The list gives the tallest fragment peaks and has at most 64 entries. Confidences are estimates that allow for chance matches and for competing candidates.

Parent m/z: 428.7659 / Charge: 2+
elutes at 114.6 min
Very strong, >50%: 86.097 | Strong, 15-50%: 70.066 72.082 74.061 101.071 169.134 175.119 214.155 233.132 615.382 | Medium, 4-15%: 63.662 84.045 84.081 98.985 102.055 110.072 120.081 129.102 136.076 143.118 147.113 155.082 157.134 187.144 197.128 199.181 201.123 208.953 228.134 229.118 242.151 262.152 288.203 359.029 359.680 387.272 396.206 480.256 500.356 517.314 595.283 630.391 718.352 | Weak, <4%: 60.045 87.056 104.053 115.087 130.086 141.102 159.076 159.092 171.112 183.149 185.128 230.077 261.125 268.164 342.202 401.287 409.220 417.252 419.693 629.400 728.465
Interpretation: (cam)-AIDVILR, 85%
PTMs: carbamidomethylation on the N-terminus
Chemical formula: C38H69N11O11
Precursor error: -0.6 ppm
Share of listed intensity explained: 45%
Cleavages seen: 6 of 6
Measured neutral mass: 855.517 Da
Residues the ladder does not order: none
Matched peaks:
m/z 72.082: V immonium
m/z 86.097: L/I immonium
m/z 101.071: a1
m/z 175.119: y1
m/z 201.123: internal-ID-CO
m/z 214.155: a2
m/z 229.118: internal-ID
m/z 242.151: b2
m/z 288.203: y2
m/z 401.287: y3
m/z 500.356: y4
m/z 615.382: y5
m/z 728.465: y6

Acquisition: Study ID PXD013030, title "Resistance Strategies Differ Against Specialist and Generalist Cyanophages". Enzyme: trypsin. The instrument was Q Exactive, and the fragmentation method was HCD.